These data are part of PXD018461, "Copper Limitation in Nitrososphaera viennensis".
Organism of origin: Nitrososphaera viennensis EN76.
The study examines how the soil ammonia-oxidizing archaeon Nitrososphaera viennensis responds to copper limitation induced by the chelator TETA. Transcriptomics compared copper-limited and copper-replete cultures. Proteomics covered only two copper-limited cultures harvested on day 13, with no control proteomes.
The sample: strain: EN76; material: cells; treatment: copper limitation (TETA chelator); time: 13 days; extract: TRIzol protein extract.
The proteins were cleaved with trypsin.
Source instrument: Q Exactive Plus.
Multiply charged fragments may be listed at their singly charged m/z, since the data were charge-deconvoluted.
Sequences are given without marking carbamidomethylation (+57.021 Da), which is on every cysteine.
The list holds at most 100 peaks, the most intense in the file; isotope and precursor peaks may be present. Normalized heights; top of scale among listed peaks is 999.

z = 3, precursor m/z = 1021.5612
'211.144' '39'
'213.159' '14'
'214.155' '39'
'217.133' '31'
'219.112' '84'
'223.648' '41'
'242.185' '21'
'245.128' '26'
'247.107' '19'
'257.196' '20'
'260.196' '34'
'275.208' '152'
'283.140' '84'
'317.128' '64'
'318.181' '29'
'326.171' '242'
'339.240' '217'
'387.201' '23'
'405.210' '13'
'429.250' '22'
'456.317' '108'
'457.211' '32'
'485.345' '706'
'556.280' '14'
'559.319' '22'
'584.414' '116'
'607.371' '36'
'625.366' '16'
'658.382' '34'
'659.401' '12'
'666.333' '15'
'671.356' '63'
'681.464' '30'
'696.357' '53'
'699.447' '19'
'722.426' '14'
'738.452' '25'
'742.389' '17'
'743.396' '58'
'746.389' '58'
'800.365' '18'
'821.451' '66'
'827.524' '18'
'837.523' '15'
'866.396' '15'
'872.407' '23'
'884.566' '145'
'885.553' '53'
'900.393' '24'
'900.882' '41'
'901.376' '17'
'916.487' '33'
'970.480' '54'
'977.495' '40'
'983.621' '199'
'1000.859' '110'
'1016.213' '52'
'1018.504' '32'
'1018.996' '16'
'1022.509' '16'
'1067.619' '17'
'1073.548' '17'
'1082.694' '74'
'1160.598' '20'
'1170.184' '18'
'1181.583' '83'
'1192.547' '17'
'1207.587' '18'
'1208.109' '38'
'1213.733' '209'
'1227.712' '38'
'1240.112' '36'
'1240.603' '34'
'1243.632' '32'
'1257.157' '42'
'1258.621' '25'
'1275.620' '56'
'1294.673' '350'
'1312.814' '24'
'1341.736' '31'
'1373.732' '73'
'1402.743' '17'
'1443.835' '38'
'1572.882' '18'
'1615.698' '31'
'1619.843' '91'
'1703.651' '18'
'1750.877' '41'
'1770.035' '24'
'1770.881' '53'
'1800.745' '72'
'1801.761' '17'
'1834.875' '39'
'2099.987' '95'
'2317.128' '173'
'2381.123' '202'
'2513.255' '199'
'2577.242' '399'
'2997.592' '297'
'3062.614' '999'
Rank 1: AFVSFGDKTVELPVEMVMVVGKDKPVIK
Assignment confidence: confident, 99%
Alternative assignments: nothing close
PTMs: none; Precursor mass error: +0.7 ppm; Matched intensity: 31%; Backbone bonds with an ion: 20 of 27; Protein match: Small ribosomal subunit protein eS4 (rps4e, A0A060HNA0); Order taken from the database: A1-F2, F5-G6, K8-E11, P25-V26, I27-K28
Marked peaks:
219.112 → b2
242.185 → y2-H2O
260.196 → y2
318.181 → b3
326.171 → internal-PVE
387.201 → b4-H2O
405.210 → b4
429.250 → internal-VMVV
456.317 → y4
457.211 → internal-PVEM
556.280 → internal-PVEMV
584.414 → y5
607.371 → y11(2+)
696.357 → b13(2+)
699.447 → y6
722.426 → y13(2+)
827.524 → y7
884.566 → y8
916.487 → b17-H2O(2+)
983.621 → y9
1082.694 → y10
1170.184 → y21(2+)
1181.583 → b11
1213.733 → y11
1227.712 → y22(2+)
1240.112 → b23(2+)
1240.603 → b23(2+)+i
1294.673 → b12
1312.814 → y12
1373.732 → b13-H2O
1443.835 → y13
1572.882 → y14
1619.843 → b15
1750.877 → b16